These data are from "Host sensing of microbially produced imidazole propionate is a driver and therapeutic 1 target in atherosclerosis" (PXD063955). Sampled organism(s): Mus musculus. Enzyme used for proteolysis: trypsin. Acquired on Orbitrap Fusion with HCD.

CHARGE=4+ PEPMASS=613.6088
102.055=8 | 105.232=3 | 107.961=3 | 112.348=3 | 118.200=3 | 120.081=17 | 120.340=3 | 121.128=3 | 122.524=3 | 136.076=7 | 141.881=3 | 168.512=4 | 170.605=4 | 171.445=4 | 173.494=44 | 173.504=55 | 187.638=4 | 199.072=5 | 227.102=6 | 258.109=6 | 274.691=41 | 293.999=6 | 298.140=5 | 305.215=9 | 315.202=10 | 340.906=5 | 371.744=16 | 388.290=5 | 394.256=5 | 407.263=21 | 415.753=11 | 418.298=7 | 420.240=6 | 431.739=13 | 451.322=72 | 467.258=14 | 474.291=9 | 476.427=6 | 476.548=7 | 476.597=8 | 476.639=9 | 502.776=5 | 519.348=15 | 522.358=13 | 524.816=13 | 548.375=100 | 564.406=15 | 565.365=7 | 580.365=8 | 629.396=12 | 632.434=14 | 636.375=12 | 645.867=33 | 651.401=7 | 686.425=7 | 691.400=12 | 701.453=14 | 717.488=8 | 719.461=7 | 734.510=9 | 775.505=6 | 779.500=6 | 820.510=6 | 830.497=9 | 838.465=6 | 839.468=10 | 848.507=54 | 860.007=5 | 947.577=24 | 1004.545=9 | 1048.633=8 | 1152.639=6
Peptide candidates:
1) (+304.21)-LTLSEVTGQGLC(+57.02)IGAVPK(+304.21) - high, 99%
Modified residues: a TMTpro tag on the N-terminus, carbamidomethylation on C12 and a TMTpro tag on K18
Matched intensity: 44%
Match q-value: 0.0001
Order taken from the database: G8-L11, C12-I13, G14-V16
Annotation: 548.375 is y2, 451.322 is y1, 848.507 is b5, 274.691 is y2++, 947.577 is b6, 519.348 is b2, 701.453 is b4-H2O, 632.434 is b3, 524.816 is y7++, 830.497 is b5-H2O, 305.215 is cleaved tag, 1048.633 is b7, 102.055 is Imm-E, 418.298 is b1, 719.461 is b4, 775.505 is y5, 820.510 is a5